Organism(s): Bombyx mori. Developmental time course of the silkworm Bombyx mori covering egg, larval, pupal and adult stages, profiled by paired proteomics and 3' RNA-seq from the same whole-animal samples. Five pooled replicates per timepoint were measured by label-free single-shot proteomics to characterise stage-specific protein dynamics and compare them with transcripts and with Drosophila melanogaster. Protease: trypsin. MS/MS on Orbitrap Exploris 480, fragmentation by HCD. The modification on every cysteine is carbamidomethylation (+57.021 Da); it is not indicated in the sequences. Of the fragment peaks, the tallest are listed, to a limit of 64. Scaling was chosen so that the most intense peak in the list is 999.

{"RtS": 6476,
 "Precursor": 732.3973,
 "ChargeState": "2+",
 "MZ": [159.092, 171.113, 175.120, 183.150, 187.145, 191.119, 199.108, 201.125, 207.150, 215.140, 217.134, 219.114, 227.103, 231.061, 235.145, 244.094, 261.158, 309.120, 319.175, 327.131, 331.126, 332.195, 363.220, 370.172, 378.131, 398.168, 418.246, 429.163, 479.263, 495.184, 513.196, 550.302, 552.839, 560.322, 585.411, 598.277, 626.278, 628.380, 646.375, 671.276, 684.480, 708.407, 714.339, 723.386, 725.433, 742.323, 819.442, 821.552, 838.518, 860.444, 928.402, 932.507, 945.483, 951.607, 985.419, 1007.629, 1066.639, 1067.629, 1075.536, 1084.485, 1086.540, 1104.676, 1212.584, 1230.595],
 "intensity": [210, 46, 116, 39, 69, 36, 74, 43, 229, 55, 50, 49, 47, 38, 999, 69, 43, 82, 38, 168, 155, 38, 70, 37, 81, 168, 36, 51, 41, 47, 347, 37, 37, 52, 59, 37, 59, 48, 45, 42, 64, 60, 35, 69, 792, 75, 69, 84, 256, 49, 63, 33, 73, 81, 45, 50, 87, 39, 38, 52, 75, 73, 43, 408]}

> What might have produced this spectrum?
[Gln->pyro-Glu]-QASGADILPPIVSGR - confident

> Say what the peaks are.
y1 (175.120) | y3 (319.175) | y4 (418.246) | y6 (628.380) | y7 (725.433) | y7^2+ (363.220) | y8 (838.518) | y9 (951.607) | y10 (1066.639) | b4 (327.131) | b5 (398.168) | b6 (513.196) | b7 (626.278) | y7-17 (708.407) | b4-18 (309.120) | b6-18 (495.184) | a5 (370.172) | int GAD (244.094) | int SGAD (331.126)